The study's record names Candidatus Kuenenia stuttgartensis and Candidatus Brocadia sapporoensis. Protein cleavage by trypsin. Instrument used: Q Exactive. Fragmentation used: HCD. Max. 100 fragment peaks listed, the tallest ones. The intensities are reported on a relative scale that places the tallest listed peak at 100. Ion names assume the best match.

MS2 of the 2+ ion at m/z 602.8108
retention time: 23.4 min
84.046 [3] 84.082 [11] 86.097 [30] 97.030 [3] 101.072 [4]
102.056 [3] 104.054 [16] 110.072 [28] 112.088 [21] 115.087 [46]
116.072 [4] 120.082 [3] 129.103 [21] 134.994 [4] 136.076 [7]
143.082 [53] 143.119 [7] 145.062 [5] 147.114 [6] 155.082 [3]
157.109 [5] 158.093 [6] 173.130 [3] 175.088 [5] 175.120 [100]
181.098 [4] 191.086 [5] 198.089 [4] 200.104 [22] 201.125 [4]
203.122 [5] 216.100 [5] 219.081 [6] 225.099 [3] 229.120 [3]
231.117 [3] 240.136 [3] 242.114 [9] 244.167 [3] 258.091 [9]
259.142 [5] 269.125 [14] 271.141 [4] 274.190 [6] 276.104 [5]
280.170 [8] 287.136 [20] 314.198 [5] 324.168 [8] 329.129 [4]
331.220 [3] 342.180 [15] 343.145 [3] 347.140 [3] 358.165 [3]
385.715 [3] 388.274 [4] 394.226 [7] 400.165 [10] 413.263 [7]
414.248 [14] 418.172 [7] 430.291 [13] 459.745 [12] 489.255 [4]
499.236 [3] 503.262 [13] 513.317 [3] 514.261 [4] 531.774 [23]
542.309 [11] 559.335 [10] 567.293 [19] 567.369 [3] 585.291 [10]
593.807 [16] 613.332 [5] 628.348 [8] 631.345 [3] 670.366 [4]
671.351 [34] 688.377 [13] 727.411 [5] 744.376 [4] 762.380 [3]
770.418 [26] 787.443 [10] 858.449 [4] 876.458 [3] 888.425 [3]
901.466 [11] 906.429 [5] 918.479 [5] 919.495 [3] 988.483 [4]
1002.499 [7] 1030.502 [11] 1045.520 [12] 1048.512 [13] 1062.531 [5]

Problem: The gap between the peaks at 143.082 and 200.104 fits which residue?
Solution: Subtraction gives 57.022, which matches the residue mass of glycine (G) (57.021).

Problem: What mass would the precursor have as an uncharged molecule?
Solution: The m/z less the proton mass (1.00728), all multiplied by 2, is 1203.607 Da.

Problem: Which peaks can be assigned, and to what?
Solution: 175.120 [y1 +R], 331.220 [y2 +R], 430.291 [y3 +V], 559.335 [y4 +E], 688.377 [y5 +E], 787.443 [y6 +V], 394.226 [y6^2+], 918.479 [y7 +M], 459.745 [y7^2+], 503.262 [y8^2+ +S], 1062.531 [y9 +G], 531.774 [y9^2+], 567.293 [y10^2+ +A], 143.082 [b2 +AA], 200.104 [b3 +G], 287.136 [b4 +S], 1030.502 [b10], 157.109 [y1-H2O], 158.093 [y1-NH3], 314.198 [y2-NH3], 413.263 [y3-NH3], 542.309 [y4-NH3], 670.366 [y5-H2O], 671.351 [y5-NH3], 770.418 [y6-NH3], 385.715 [y6-NH3^2+], 901.466 [y7-NH3], 988.483 [y8-NH3], 1045.520 [y9-NH3], 269.125 [b4-H2O], 400.165 [b5-H2O], 499.236 [b6-H2O], 115.087 [a2], 259.142 [a4], 593.807 [parent-H2O^2+], 145.062 [GS internal], 191.086 [SM-CO internal], 198.089 [AGS-H2O internal], 201.125 [VE-CO internal], 203.122 [MV-CO internal], 216.100 [AGS internal], 219.081 [SM internal], 229.120 [VE internal], 231.117 [MV internal], 258.091 [GSM-H2O internal], 276.104 [GSM internal], 347.140 [AGSM internal], 358.165 [VEE internal], 514.261 [EEVR internal], 84.046 [imm(E-H2O)], 102.056 [imm(E)], 104.054 [imm(M)], 112.088 [imm(R-NH3)]

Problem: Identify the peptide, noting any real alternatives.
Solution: AAGSMVEEVRR (confidence 0.99)

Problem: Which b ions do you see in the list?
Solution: b2, b3, b4 and b10.

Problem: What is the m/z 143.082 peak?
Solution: m/z 143.082 corresponds to b2, i.e. the first 2 residues (AA), charge 1+.